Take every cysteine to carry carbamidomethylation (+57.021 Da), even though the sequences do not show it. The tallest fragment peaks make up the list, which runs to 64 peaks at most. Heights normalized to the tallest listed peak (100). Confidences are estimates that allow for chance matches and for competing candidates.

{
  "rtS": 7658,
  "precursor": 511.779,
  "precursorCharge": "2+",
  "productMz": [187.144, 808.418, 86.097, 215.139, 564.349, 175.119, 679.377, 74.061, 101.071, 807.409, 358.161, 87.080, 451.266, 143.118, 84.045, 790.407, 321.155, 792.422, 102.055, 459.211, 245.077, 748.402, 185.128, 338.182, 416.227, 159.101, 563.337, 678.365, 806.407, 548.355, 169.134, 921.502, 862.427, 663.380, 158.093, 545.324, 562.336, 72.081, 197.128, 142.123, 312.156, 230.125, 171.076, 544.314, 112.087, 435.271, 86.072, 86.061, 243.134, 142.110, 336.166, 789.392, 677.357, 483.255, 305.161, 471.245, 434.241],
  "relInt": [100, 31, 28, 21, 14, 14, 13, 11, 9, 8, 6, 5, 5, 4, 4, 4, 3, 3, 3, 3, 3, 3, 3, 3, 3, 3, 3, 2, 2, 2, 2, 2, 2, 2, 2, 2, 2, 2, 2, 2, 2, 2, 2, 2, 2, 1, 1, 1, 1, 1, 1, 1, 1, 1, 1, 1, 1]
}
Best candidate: TLHVEEVVP (leaning)
Precursor neutral mass: 1021.543 Da
Fragment matches: immonium V 72.081, a1 74.061, immonium E-H2O 84.045, immonium L/I 86.097, immonium E 102.055, a2 187.144, b2-H2O 197.128, b2 215.139, int VEE 358.161, b4 451.266, b7-H2O 790.407, b7 808.418, y8 921.502

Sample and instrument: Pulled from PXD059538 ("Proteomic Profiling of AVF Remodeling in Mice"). The sample was prepared from Mus musculus. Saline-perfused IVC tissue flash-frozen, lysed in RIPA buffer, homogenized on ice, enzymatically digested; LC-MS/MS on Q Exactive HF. Experimental condition: material: inferior vena cava tissue; time: postoperative day 7. Proteins were cut into peptides with trypsin. Instrument for these spectra: Q Exactive HF.